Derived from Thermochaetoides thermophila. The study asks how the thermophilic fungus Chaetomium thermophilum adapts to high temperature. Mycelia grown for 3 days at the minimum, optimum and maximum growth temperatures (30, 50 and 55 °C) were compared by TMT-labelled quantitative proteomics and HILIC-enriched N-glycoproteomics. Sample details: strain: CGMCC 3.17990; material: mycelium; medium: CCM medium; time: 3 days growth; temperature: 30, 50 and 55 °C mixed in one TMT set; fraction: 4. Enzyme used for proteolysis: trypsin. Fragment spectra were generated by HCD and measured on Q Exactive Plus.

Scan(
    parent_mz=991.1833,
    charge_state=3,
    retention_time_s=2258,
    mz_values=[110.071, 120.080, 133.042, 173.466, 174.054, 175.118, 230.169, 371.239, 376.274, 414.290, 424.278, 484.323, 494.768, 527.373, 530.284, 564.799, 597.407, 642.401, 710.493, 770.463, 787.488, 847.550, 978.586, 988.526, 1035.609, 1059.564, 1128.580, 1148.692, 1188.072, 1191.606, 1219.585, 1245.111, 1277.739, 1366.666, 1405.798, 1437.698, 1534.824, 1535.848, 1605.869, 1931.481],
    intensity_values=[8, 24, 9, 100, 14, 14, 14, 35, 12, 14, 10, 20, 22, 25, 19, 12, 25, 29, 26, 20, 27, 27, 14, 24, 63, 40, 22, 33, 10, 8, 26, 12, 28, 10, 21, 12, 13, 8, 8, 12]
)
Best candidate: [TMT6plex]-ALIDQW[Dioxidation]AC[Carbamidomethyl]FAEQELGMHLLLPVR
Posterior probability: 0.90
Alternatives: none found
Mods: a TMT 6/10/11-plex tag on the N-terminus, dioxidation on W6 and carbamidomethylation on C8
Cleavages seen: 20 of 22
From protein: Glutathione S-transferase-like protein (CTHT_0020140, G0S391)
Location: 97-119
Organism: Chaetomium thermophilum
Neutral mass: 2970.528 Da
Ions assigned:
1035.609 → y9
1059.564 → b7
371.239 → y3
1148.692 → y10
642.401 → b4
1277.739 → y11
847.550 → y7
1219.585 → b8
710.493 → y6
527.373 → b3
597.407 → y5
120.080 → Imm-F
988.526 → b6
1405.798 → y12
770.463 → b5
484.323 → y4
978.586 → y8
175.118 → y1
414.290 → b2
230.169 → tag ion
1534.824 → y13
1437.698 → b10
1366.666 → b9
424.278 → y7++
1188.072 → b18++
133.042 → Imm-C(cam)
1191.606 → a8
1605.869 → y14
110.071 → Imm-H